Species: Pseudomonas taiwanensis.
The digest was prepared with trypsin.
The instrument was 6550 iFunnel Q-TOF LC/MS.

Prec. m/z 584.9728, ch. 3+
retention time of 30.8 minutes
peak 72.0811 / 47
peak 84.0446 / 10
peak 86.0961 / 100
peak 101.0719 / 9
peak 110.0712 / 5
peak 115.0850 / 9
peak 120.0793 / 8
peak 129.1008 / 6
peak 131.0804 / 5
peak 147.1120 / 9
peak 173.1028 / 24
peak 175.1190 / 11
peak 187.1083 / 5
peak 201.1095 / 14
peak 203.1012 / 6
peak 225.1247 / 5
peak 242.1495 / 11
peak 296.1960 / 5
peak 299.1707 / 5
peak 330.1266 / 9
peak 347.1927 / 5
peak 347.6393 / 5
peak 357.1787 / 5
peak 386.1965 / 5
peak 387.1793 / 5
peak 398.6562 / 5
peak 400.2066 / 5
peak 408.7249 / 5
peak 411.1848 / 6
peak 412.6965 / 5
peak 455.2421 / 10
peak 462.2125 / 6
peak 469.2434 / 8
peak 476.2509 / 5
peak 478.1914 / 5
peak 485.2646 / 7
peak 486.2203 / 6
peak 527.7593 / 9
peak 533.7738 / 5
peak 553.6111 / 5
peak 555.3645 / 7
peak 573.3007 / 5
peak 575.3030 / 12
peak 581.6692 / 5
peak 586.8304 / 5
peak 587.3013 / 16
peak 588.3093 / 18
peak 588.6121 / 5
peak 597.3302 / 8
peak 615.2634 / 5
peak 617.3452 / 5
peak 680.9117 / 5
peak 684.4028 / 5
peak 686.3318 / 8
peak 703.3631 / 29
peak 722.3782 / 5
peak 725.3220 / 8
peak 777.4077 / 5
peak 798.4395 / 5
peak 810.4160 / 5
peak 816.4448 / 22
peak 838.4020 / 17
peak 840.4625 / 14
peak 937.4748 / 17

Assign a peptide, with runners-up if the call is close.
LSTNHGDIVLQLDAEK (firm)

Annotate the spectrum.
{"immonium V": 72.0811, "immonium E-18": 84.0446, "immonium L/I": 86.0961, "immonium Q": 101.0719, "immonium H": 110.0712, "y1-18": 129.1008, "y1": 147.1120, "internal LQ": 242.1495, "y3": 347.1927, "internal QLD": 357.1787, "y7-17^2": 400.2066, "y7^2": 408.7249, "y4": 462.2125, "b9^2": 469.2434, "y5": 575.3030, "y6-17": 686.3318, "y6": 703.3631, "b7": 725.3220, "y7-18": 798.4395, "y7": 816.4448, "b8": 838.4020, "b9": 937.4748}

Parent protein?
Peptidyl-prolyl cis-trans isomerase (ICN73_20980, A0A7L9GDA4), residues 6 to 21; number of other genes with the same peptide: 1.

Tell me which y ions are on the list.
y1, y3, y4, y5, y6 and y7.

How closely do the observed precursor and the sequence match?
Calc. m/z 584.9757, error -5.0 ppm.